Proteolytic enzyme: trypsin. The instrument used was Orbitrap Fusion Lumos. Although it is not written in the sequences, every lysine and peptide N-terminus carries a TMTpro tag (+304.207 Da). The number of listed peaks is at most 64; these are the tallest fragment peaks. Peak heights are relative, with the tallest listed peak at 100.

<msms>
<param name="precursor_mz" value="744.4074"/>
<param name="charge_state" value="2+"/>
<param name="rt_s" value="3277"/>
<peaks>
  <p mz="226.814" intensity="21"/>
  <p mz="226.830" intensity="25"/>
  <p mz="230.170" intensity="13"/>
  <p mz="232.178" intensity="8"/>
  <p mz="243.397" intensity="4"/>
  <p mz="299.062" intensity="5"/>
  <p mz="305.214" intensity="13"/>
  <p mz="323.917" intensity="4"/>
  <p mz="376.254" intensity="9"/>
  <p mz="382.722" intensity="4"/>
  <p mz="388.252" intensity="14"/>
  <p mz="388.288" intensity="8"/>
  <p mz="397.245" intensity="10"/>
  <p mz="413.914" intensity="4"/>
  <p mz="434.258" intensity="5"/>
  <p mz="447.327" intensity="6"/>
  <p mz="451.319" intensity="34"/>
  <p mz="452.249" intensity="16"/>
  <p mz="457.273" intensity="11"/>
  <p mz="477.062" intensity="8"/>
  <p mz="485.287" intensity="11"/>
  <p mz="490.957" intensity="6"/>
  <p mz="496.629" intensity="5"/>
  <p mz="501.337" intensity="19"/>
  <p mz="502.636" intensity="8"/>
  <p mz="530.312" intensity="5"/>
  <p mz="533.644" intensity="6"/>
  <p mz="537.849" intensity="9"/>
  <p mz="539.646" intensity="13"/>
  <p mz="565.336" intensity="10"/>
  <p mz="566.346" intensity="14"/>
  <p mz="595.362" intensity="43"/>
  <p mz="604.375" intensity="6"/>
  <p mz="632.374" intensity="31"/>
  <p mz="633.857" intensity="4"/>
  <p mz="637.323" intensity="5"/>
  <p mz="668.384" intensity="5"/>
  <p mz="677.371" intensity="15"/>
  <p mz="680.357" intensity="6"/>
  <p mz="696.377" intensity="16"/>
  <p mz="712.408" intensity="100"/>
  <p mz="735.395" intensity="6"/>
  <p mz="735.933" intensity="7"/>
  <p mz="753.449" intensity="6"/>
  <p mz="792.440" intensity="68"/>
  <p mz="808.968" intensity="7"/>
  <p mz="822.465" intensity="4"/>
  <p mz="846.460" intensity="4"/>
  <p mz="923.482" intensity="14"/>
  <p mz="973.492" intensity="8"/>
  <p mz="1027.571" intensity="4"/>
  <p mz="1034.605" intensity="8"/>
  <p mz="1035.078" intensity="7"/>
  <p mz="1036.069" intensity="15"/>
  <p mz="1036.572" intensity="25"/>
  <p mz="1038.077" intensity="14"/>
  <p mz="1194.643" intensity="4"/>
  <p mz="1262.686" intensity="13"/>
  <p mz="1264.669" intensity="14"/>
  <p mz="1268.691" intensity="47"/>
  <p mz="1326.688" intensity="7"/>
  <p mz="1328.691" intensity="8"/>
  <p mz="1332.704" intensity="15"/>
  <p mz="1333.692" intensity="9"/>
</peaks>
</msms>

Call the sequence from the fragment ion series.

Precursor m/z 744.4074 at 2+ works out to 1486.800 Da neutral mass.

y ladder, starting at 19.018 for water plus a proton, read from the C-terminus:
y1 451.319: +432.301 = K(+304.21)
y2 566.346: +115.027 = D
y4 792.440: +226.094 = possibly E + P (order not shown)
y5 923.482: +131.042 = M
y6 1036.572: +113.090 = L/I
Gap from the last y ion to MH+: 451.24 = M(+15.99) with the terminal +304.21

Reading the b ions from the N-terminus, with a proton (1.007) as the start:
b1 452.249: +451.242 = M(+15.99) with the terminal +304.21
b2 565.336: +113.087 = L/I
b3 696.377: +131.041 = M

Combined: M[Oxidation]LM<gap 226.094>DK. These steps give only the mass of each gap. L = Leu or Ile.

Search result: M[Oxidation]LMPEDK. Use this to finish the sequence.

The gap of 226.094 is PE, calculated 226.095.
The peptide's calculated mass is 1486.802 Da.

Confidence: almost certain, 98%
Labelled peaks:
305.214: intact tag
451.319: y1
452.249: b1
501.337: b2-CH4SO
565.336: b2
566.346: y2
632.374: b3-CH4SO
668.384: a3
677.371: y3-H2O
696.377: b3
712.408: p-CH4SO^2
735.395: p-H2O^2
792.440: y4
923.482: y5
973.492: b6-CH4SO
1036.572: y6